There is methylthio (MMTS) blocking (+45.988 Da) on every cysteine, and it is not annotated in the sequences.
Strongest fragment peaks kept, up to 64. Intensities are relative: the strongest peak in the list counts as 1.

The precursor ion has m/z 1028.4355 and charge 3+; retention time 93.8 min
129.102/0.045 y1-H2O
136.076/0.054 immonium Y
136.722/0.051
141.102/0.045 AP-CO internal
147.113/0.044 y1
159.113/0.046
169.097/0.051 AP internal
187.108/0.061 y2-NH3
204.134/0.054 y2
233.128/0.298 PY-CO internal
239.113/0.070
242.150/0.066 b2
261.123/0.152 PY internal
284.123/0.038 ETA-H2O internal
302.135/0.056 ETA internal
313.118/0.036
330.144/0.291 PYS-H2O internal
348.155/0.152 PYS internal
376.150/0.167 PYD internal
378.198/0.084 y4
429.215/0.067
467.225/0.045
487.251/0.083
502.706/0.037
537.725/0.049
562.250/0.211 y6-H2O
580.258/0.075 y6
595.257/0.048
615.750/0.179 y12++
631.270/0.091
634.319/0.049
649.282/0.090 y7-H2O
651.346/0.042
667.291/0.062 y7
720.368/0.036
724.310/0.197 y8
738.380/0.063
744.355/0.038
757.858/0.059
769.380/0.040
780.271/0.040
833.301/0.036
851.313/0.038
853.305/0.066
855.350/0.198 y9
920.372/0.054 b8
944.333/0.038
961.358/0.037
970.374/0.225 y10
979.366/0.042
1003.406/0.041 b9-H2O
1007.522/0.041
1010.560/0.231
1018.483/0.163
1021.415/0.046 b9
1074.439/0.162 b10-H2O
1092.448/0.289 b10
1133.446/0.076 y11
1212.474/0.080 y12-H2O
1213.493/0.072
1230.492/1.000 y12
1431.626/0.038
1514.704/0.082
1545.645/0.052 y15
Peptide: IQADM[+15.9949]TDETAPYSVDSLPYDMGSSDSSGK
Certainty: 99%
Formula: C127H195N31O54S2 | Theoretical neutral mass: 3082.2907 Da | Mass error: -2.0 ppm | Backbone bonds with an ion: 15 of 28 | Protein match: LysM domain-containing protein (AXG93_4448s1050, A0A176VD03) | Location: 1440-1468 | Order not fixed by the main ion series: I1-Q2, A3-E8, P11-V14, D15-L17, S24-D25

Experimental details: Origin (species): Marchantia polymorpha. Protease: trypsin. Run on Orbitrap Exploris 480, fragmented with HCD.